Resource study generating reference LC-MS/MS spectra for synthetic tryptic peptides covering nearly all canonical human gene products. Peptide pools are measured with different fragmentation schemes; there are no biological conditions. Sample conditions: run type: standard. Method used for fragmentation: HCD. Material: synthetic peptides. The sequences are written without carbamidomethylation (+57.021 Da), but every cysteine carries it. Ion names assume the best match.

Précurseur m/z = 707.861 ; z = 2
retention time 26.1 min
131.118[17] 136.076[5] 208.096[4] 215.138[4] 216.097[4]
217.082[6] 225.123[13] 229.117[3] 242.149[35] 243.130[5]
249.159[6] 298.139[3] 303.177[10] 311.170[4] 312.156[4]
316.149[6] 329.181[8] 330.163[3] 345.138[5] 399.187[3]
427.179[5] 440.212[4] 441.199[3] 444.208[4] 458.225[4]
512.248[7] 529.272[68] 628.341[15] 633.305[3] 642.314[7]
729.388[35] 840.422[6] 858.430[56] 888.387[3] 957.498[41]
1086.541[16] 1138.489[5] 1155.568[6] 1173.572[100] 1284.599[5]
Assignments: 303.177: y3+ | 529.272: y5+ | 628.341: y6+ | 729.388: y7+ | 858.430: y8+ | 957.498: y9+ | 1086.541: y10+ | 1173.572: y11+ | 242.149: b2+ | 329.181: b3+ | 458.225: b4+ | 512.248: y5-NH3+ | 840.422: y8-H2O+ | 1155.568: y11-H2O+ | 1284.599: y12-NH3+ | 642.314: y12-H2O++ | 225.123: b2-NH3+ | 311.170: b3-H2O+ | 312.156: b3-NH3+ | 440.212: b4-H2O+ | 441.199: b4-NH3+ | 216.097: int. QS | 217.082: int. SE | 229.117: int. EV | 298.139: int. PEA | 316.149: int. SEV | 330.163: int. VET | 345.138: int. QSE | 444.208: int. QSEV
Ranked matches:
1. IQSEVETVPEAGR (very high)
Modifications: none; Formula: C59H99N17O23; Monoisotopic mass: 1413.7100 Da; Share of listed intensity explained: 89%